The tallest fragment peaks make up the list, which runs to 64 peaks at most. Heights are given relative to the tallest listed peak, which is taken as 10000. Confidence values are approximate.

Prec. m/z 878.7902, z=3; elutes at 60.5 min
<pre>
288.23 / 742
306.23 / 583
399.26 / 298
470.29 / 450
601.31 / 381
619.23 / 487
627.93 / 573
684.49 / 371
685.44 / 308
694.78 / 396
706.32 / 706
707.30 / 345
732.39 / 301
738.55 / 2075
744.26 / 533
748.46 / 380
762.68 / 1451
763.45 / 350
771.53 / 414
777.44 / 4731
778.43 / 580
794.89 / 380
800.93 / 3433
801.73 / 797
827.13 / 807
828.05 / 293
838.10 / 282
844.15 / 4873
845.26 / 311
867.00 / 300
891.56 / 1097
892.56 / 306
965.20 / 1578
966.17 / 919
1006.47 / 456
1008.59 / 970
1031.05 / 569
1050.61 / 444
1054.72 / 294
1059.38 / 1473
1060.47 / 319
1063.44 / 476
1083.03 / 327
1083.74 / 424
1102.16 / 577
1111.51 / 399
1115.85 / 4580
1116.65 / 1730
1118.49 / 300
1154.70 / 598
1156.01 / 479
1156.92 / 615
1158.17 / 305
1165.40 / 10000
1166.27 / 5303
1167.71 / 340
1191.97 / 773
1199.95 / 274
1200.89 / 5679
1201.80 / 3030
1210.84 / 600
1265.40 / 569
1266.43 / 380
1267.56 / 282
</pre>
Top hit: TLLAAGDK[+6.0201]DGDGK[+6.0201]IGVEEFSTLVAES
P(correct): 99%
Modifications: a heavy SILAC label on K8 and a heavy SILAC label on K13; Monoisotopic mass: 2633.3475 Da; Precursor mass error: +0.5 ppm; Intensity explained: 65%; Cleavages seen: 15 of 25; Source protein: Parvalbumin alpha (Pvalb, P32848); Protein positions: 85-110; Protein's organism: Mus musculus; Precursor neutral mass: 2633.349 Da
Fragment annotation: 306.23 is y3, 706.32 is y7, 1111.51 is y10, 844.15 is y16++, 1054.72 is y20++, 1083.03 is y21++, 399.26 is b4, 470.29 is b5, 627.93 is b13++, 684.49 is b14++, 762.68 is b16++, 827.13 is b17++, 965.20 is b19++, 1008.59 is b20++, 1059.38 is b21++, 1115.85 is b22++, 1165.40 is b23++, 777.44 is b23+++, 1200.89 is b24++, 800.93 is b24+++, 1265.40 is b25++, 288.23 is y3-H2O, 738.55 is b22-H2O+++ or b22-NH3+++, 891.56 is b9 or b18++, 707.30 is y7 isotope

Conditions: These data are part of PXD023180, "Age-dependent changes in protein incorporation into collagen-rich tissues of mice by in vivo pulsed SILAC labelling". Taxonomy: Mus musculus. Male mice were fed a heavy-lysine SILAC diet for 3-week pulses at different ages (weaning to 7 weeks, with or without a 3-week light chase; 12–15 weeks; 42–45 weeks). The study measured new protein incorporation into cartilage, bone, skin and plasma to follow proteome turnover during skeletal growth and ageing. Recorded for this sample: treatment: pulsed SILAC heavy lysine diet. The digesting enzyme was trypsin. Dissociation method: CID. Fragment tolerance: 0.5 m/z.